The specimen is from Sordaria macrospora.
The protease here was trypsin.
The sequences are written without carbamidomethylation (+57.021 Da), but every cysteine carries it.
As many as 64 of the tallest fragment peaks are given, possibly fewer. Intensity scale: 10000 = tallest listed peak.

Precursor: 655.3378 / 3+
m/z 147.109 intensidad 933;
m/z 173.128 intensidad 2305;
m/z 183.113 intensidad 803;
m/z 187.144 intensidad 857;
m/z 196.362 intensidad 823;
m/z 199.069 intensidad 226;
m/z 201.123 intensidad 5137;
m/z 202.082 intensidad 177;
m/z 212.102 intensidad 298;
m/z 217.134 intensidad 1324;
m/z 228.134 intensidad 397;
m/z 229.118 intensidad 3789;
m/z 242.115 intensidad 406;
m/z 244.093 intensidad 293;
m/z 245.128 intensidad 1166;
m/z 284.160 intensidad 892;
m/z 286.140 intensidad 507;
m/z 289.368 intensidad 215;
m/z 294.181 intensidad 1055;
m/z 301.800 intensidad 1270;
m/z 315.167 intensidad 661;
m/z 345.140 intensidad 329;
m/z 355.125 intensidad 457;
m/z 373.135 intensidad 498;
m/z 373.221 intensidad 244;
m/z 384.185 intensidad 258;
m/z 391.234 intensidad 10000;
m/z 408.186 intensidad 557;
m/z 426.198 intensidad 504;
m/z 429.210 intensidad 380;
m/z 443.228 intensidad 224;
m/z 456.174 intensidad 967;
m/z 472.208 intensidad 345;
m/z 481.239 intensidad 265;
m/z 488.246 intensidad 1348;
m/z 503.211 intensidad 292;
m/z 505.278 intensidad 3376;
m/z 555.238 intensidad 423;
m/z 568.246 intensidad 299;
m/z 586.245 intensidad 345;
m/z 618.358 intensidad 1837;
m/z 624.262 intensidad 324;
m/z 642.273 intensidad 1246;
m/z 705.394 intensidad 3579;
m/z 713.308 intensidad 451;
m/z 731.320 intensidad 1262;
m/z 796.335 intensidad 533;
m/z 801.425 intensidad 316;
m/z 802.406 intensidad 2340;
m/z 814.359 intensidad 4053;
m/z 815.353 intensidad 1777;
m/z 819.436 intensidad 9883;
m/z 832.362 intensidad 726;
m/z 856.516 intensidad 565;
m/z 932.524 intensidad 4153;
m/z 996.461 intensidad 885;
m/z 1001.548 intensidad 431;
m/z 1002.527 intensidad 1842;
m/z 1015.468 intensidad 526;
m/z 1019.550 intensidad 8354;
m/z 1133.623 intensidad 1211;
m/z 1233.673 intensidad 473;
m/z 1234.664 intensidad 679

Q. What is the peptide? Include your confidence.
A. VEGADTSATLSLNSLNPFK (0.99)

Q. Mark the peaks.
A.
294.181  y2
391.234  y3
505.278  y4
618.358  y5
705.394  y6
819.436  y7
932.524  y8
1019.550  y9
1233.673  y11
229.118  b2
286.140  b3
472.208  b5
731.320  b8
832.362  b9
373.221  y3-H2O
488.246  y4-NH3
801.425  y7-H2O
802.406  y7-NH3
1001.548  y9-H2O
1002.527  y9-NH3
555.238  b6-H2O
642.273  b7-H2O
713.308  b8-H2O
814.359  b9-H2O
201.123  a2
202.082  int(NS)
212.102  int(NP)
217.134  int(PF-CO)
228.134  int(LN)
244.093  int(GAD)
245.128  int(PF)
315.167  int(SLN)
345.140  int(GADT)
373.135  int(EGAD)
429.210  int(NSLN)

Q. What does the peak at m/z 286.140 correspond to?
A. You are looking at b3 at m/z 286.140, which corresponds to the first 3 residues (VEG), charge 1+.